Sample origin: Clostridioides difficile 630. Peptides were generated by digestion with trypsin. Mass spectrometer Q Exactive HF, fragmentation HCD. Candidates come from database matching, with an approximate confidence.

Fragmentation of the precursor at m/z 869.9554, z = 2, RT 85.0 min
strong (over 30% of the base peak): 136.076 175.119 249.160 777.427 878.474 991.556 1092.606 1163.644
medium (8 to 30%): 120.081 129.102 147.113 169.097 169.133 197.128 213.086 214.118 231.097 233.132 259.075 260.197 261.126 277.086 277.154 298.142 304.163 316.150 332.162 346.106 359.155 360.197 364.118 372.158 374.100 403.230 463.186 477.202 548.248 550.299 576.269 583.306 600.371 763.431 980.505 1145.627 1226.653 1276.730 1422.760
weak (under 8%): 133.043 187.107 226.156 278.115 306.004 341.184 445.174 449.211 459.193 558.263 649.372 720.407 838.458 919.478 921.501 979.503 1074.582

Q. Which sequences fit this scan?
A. VSEM[Oxidation]LATLTGAVFVER [high]

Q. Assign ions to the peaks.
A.
ion	m/z
y1 +R	175.119
y2 +E	304.163
y3 +V	403.230
y4 +F	550.299
y5 +V	649.372
y6 +A	720.407
y7 +G	777.427
y8 +T	878.474
y9 +L	991.556
y10 +T	1092.606
y11 +A	1163.644
y12 +L	1276.730
b2 +VS	187.107
b3 +E	316.150
b4 +M[Oxidation]	463.186
b5 +L	576.269
y11-H2O	1145.627
b2-H2O	169.097
b3-H2O	298.142
b4-H2O	445.174
b5-H2O	558.263
b6-CH4SO	583.306
internal M[Oxidation]L-CO	233.132
internal EM[Oxidation]-H2O	259.075
internal M[Oxidation]L	261.126
internal EM[Oxidation]	277.086
internal M[Oxidation]LA	332.162
internal SEM[Oxidation]-H2O	346.106
internal SEM[Oxidation]	364.118
internal SEM[Oxidation]L	477.202
imm F	120.081

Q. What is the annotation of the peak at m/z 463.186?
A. m/z 463.186 is due to b4, that is, the first 4 residues (VSEM), charge 1+.

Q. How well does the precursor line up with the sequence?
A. theoretical_mz=869.9558; error=-0.5 ppm.